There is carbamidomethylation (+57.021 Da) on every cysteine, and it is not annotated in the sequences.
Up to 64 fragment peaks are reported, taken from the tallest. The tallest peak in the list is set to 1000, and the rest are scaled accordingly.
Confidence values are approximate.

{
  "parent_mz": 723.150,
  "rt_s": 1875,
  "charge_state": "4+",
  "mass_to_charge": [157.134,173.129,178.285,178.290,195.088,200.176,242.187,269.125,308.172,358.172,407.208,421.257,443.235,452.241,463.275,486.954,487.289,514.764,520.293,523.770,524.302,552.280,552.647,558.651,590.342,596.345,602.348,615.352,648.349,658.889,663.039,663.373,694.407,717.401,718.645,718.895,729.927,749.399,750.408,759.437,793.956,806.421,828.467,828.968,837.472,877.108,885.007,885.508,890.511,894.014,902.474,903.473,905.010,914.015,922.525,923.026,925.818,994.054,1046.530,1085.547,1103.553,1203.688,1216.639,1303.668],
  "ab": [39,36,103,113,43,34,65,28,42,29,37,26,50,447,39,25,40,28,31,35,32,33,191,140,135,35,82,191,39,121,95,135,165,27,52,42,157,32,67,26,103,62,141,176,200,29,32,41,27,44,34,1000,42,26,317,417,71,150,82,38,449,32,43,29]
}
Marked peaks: y3+ +TMR at 407.208, y4+ +L at 520.293, y5+ +Q at 648.349, y6+ +T at 749.399, y7+ +G at 806.421, y8+ +P at 903.473, y8++ at 452.241, y9+ +E[Methyl] at 1046.530, y9++ at 523.770, y10+ +G at 1103.553, y10++ at 552.280, y11+ +I at 1216.639, y12+ +S at 1303.668, b2+ +GH at 195.088, b3+ +I at 308.172, b4+ +I at 421.257, b10++ at 524.302, b12+ +GV at 1203.688, b12++ at 602.348, b13++ +I at 658.889, b14++ +A at 694.407, b14+++ at 463.275, b15++ +A at 729.927, b15+++ at 486.954, b16++ +Q at 793.956, b17++ +S at 837.472, b17+++ at 558.651, b18++ +I at 894.014, b18+++ at 596.345, b19++ +G at 922.525, b19+++ at 615.352, b20++ +E[Methyl] at 994.054, b20+++ at 663.039, b25+++ at 828.467, y8-H2O++ at 443.235, y9-H2O++ at 514.764, y10-H2O+ at 1085.547, b18-H2O++ at 885.007, b18-NH3++ at 885.508, b19-NH3++ at 914.015, p-H2O++++ at 718.645, p-NH3++++ at 718.895, internal-AAQS at 358.172, b15+++ isotope at 487.289, b20+++ isotope at 663.373, b19++ isotope at 923.026
Matches:
1. GHIINKGE[Methyl]AIGVIAAQSIGE[Methyl]PGTQLTMR (likely)
2. GHIINK[Methyl]GEAIGVIAAQSIGE[Methyl]PGTQLTMR (unlikely)
Protein match: DNA-directed RNA polymerase subunit beta' (rpoC, P0A8T8)
Location: 906-933

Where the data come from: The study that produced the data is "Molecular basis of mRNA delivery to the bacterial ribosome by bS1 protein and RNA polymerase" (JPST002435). organism=Escherichia coli. Sample conditions: fraction: peptide SEC fraction 6. Enzymatic digestion was performed using trypsin. Which instrument and fragmentation? Orbitrap Fusion Lumos and HCD.